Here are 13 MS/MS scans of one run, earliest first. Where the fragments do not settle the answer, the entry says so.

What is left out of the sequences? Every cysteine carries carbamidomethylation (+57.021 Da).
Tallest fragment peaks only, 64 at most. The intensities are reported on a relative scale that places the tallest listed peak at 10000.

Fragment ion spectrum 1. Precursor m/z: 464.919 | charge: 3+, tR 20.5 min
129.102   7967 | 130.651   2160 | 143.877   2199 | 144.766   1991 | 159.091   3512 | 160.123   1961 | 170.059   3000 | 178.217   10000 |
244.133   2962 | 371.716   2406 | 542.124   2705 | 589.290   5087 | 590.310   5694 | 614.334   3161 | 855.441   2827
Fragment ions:
y5++	244.133
y9	855.441
y12++ +PAR	590.310
Ranked matches:
1. GRPARPSPSPTGGR [uncertain]

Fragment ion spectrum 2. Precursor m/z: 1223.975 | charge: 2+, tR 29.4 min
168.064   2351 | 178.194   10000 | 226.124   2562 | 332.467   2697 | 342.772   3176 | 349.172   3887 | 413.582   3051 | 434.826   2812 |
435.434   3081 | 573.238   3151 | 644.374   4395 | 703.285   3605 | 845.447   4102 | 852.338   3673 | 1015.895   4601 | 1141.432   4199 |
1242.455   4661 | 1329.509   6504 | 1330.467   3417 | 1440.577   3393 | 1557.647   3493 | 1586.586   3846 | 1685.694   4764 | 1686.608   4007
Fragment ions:
y3 +SDK	349.172
y7	852.338
y10 +SSD	1141.432
y12 +ST	1329.509
y15 +VEQ	1685.694
Ranked matches:
1. DSSQPSCVEQSTSSDENEMSDK [probable]
Chemical formula: C92H147N27O47S2
Share of listed intensity explained: 24%
Bond coverage: 5 of 21

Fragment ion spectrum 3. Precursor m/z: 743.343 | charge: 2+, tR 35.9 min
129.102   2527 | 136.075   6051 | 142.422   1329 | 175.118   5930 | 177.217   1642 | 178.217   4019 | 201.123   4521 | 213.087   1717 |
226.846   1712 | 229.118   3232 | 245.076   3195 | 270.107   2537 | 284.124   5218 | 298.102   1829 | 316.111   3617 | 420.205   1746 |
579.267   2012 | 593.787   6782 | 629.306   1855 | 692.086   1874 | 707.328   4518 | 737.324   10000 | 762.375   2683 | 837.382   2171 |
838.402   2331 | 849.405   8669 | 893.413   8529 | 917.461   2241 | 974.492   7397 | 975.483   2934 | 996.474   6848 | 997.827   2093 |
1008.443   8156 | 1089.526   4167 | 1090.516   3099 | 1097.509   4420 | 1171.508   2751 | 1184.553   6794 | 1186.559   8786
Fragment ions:
y1 +R	175.118
y7	762.375
y8 +S	849.405
y9 +F	996.474
y11 +ST	1184.553
b3-H2O	284.124
Ranked matches:
1. DSVSTFSGQSESVR [probable]
Chemical formula: C60H96N18O26
Share of listed intensity explained: 22%
Bond coverage: 5 of 13
Probable co-eluting peptide: EDAYDGVTSENMR, 2+, precursor 743.81. Ions: b2 245.076, b3 316.111, y3 420.205, y6 737.324, y8 893.413, y9 1008.443, y10 1171.508

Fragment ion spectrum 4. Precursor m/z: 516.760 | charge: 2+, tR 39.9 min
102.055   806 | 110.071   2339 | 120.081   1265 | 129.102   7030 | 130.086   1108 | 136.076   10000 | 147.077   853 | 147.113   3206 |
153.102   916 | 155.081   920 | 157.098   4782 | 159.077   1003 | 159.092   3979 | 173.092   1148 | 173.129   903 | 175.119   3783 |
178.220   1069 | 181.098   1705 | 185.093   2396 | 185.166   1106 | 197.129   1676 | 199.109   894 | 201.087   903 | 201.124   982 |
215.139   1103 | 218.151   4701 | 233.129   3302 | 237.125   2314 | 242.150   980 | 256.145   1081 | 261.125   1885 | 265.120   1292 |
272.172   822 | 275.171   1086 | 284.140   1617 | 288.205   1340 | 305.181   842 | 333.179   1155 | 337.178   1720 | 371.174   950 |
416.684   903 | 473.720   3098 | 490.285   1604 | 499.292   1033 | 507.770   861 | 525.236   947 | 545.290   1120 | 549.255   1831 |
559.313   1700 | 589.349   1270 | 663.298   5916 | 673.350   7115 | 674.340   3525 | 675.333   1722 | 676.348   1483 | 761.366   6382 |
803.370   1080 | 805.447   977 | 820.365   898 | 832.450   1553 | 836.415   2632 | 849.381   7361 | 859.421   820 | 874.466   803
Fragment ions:
y1 +R	175.119
y2 +P	272.172
y4 +CL	545.290
y5 +E	674.340
y6 +S	761.366
b2 +TG	159.077
imm. E	102.055
Ranked matches:
1. TGISECLPR [probable]
Chemical formula: C42H73N13O15S
Share of listed intensity explained: 13%
Bond coverage: 6 of 8

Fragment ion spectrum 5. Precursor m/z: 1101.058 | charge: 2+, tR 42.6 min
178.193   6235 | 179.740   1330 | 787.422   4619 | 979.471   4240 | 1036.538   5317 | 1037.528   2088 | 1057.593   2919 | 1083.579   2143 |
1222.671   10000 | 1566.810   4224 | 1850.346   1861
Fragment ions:
y7	787.422
y11	1222.671
y14 +SEQ	1566.810
b8	979.471
Ranked matches:
1. LQQQHSEQPPLQPSPVMTR [uncertain]

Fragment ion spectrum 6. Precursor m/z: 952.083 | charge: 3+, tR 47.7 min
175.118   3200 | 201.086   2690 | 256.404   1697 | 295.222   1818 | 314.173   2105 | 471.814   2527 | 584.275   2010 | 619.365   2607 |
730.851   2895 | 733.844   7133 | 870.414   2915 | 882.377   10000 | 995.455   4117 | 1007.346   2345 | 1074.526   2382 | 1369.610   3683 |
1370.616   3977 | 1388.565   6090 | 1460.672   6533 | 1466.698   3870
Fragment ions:
y1 +R	175.118
y7	882.377
y8 +L	995.455
y11 +PNY	1369.610
y12 +P	1466.698
y12++	733.844
b12	1388.565
y11 iso1	1370.616
Ranked matches:
1. KPSAPHGYTCECPPNYLGPYCETR [uncertain]

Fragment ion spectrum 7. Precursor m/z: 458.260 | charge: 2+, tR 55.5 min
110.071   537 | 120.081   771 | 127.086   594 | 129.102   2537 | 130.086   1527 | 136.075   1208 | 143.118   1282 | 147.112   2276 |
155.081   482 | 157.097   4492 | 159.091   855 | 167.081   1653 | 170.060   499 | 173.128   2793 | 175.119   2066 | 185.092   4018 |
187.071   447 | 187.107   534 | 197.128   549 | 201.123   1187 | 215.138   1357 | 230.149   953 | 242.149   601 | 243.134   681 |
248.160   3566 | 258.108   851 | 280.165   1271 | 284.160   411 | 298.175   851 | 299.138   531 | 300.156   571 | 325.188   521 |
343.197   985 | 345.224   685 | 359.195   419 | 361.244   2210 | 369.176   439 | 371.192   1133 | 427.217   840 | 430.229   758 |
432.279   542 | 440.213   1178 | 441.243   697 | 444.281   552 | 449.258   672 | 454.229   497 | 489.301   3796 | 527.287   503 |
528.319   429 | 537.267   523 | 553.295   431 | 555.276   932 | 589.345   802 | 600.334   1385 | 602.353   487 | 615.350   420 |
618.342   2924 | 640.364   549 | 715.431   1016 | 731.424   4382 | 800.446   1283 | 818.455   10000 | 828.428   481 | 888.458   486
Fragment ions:
y1 +K	147.112
y4 +LPS	444.281
y6 +GT	602.353
b4	371.192
y1-H2O	129.102
y1-NH3	130.086
b5-H2O	454.229
a4	343.197
precursor-H2O++	449.258
Ranked matches:
1. ALEGTLPSK [favoured]

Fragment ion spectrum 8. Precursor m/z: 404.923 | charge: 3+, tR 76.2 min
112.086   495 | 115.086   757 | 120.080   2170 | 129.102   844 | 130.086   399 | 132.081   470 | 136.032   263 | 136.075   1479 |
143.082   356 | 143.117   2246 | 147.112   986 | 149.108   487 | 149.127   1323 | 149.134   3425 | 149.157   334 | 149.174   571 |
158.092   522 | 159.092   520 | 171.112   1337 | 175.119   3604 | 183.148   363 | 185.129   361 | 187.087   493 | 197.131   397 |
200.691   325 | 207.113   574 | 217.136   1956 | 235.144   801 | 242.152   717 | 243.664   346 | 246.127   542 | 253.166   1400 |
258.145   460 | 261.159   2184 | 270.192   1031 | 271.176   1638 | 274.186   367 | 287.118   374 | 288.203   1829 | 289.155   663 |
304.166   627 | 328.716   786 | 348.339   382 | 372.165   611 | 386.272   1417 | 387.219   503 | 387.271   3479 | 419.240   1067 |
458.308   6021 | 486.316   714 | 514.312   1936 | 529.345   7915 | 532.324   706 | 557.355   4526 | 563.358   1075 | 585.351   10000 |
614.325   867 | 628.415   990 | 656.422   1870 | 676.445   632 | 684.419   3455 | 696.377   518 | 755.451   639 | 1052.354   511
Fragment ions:
y1 +R	175.119
y2 +L	288.203
y3 +V	387.271
y4 +A	458.308
y5 +A	529.345
y6 +V	628.415
b2 +IR	270.192
b4 +PF	514.312
b5 +A	585.351
b6 +V	684.419
b7 +A	755.451
y1-NH3	158.092
y2-NH3	271.176
b2-NH3	253.166
a4	486.316
a5	557.355
a6	656.422
int AA-CO	115.086
int AA	143.082
int AV-CO	143.117
int AV	171.112
int AVA	242.152
imm. R-NH3	112.086
imm. F	120.080
Ranked matches:
1. IRPFAVAAVLR [secure]
Chemical formula: C57H97N17O12
Share of listed intensity explained: 66%
Bond coverage: 8 of 10

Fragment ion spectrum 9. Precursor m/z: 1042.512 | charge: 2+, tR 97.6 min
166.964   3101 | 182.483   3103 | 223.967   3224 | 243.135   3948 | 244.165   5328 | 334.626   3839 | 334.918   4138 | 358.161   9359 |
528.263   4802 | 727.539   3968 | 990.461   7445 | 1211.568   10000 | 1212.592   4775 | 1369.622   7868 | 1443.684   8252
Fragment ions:
y13	1443.684
b2 +LE	243.135
b3 +D	358.161
b5 +VA	528.263
y12-NH3	1369.622
b12-H2O	1212.592
Ranked matches:
1. LEDVALGCLATSNTEYLSK [uncertain]

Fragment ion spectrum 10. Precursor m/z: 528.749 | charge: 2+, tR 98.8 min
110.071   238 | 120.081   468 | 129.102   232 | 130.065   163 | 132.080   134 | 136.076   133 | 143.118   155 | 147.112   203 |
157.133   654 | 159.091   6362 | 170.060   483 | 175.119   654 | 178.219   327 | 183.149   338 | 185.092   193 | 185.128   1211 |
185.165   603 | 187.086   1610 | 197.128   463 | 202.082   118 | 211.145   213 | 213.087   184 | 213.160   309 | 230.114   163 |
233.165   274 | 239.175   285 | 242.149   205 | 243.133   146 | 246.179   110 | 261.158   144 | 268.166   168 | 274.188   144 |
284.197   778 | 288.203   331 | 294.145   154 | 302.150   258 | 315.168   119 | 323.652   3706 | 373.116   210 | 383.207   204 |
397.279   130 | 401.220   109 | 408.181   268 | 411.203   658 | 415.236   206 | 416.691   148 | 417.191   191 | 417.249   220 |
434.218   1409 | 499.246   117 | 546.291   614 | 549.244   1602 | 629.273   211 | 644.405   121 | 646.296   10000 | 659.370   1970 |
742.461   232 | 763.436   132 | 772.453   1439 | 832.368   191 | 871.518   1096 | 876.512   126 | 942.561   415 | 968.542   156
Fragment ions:
y1 +R	175.119
y2 +V	274.188
y3 +C	434.218
y4 +D	549.244
y5 +P	646.296
y5++	323.652
y6 +W	832.368
y6++	416.691
b3 +[Gln->pyro-Glu]-QLW	411.203
y3-NH3	417.191
y5-NH3	629.273
y6-NH3++	408.181
a2	197.128
a3	383.207
int PD-CO	185.092
int PD	213.087
int PDC	373.116
imm. W	159.091
Ranked matches:
1. [Gln->pyro-Glu]-QLWPDCVR [secure]
Chemical formula: C47H69N13O13S
Share of listed intensity explained: 60%
Bond coverage: 6 of 7
Probable co-eluting peptide: LAVILEELR, 2+, precursor 528.33. Ions: b2 185.128, b3 284.197, y2 288.203, b4 397.279, y4 546.291, y5 659.370, y6 772.453, y7 871.518, y8 942.561

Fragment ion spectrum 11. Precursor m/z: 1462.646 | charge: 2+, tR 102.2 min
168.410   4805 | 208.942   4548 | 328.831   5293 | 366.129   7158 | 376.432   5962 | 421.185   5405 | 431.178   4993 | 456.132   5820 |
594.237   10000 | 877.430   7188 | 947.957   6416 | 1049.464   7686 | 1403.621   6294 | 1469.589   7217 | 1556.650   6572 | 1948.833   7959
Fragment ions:
y8	877.430
y10 +GD	1049.464
y15	1556.650
b3 +YSD	366.129
b5 +VE	594.237
int SDVE	431.178
Ranked matches:
1. YSDVEVPASVTGYSFASDGDSGTCSPLR [uncertain]

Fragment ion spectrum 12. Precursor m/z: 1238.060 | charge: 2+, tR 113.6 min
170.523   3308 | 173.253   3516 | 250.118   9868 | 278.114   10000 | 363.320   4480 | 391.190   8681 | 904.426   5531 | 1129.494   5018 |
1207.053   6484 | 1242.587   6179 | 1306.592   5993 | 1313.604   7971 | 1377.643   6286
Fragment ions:
y10	1306.592
b2 +NY	278.114
b3 +I	391.190
y9-CH4SO	1129.494
y10-CH4SO	1242.587
a2	250.118
Ranked matches:
1. NYISQYSEIAIQMM[Oxidation]MHM[Oxidation]QPK [outside chance]
2. NYISQYSEIAIQM[Oxidation]MMHM[Oxidation]QPK [outside chance]
3. NYISQYSEIAIQMMM[Oxidation]HM[Oxidation]QPK [outside chance]
4. NYISQYSEIAIQMM[Oxidation]M[Oxidation]HMQPK [outside chance]
The peaks do not settle the modification site.

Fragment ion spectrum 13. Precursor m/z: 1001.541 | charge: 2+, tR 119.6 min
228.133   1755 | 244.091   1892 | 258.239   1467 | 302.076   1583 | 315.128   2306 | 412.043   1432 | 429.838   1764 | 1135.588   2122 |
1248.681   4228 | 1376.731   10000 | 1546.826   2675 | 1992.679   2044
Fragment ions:
y9	1135.588
y10 +L	1248.681
y12 +GA	1376.731
y14 +AV	1546.826
int LN	228.133
int NE	244.091
int NEA	315.128
Ranked matches:
1. VLNEAVGALMYHTITLTR [uncertain]

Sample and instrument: Organism of origin: Homo sapiens. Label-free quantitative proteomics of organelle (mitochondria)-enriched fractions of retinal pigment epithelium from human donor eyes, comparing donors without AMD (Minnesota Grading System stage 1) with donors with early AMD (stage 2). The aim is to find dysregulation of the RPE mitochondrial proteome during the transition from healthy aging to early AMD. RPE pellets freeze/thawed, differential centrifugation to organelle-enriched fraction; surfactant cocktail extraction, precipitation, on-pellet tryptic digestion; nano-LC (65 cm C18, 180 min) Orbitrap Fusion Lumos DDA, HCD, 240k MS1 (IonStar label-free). enzyme=trypsin. Mass spectrometer: Orbitrap Fusion Lumos.